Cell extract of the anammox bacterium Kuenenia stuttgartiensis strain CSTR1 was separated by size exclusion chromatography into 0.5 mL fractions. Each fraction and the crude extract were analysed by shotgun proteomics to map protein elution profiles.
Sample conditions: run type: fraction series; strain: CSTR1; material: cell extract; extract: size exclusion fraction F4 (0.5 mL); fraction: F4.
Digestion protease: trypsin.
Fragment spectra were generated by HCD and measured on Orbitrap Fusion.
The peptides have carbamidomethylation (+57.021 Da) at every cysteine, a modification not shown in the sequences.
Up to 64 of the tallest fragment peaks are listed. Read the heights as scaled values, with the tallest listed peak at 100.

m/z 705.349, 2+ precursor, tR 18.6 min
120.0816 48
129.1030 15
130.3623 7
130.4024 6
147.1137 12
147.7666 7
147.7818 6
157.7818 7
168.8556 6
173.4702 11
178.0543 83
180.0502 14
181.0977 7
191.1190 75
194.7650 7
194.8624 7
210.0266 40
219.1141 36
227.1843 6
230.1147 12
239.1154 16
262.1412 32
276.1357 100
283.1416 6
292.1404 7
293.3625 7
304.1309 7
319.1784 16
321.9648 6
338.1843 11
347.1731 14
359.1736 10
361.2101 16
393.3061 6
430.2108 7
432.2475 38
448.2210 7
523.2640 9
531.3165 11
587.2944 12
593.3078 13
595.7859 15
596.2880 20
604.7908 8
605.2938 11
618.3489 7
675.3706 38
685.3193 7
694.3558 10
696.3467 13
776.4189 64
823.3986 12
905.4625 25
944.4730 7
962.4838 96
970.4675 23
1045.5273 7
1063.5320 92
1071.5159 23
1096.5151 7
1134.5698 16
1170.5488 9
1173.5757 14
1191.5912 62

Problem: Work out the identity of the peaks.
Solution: {"y1 +K": 147.1137, "y2 +D": 262.1412, "y3 +V": 361.2101, "y4 +A": 432.2475, "y5 +V": 531.3165, "y6 +S": 618.3489, "y7 +G": 675.3706, "y8 +T": 776.4189, "y9 +E": 905.4625, "y10 +G": 962.4838, "y11 +T": 1063.5320, "y12 +A": 1134.5698, "y13 +G": 1191.5912, "b2 +AF": 219.1141, "b3 +G": 276.1357, "b4 +A": 347.1731, "b5 +T": 448.2210, "y1-H2O": 129.1030, "y10-H2O": 944.4730, "y11-H2O": 1045.5273, "y11-H2O 2+": 523.2640, "y13-H2O": 1173.5757, "y13-H2O 2+": 587.2944, "b5-H2O": 430.2108, "a2": 191.1190, "a4": 319.1784, "p-H2O 2+": 696.3467, "int(GAT)": 230.1147, "imm(F)": 120.0816}

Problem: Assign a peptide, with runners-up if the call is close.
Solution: AFGATGETGSVAVDK, 0.99

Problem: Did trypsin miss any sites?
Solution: Missed cleavages: none.

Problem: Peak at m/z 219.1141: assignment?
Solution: Peak at m/z 219.1141, assigned b2: the first 2 residues (AF), charge 1+.

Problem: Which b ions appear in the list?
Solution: b2, b3, b4 and b5.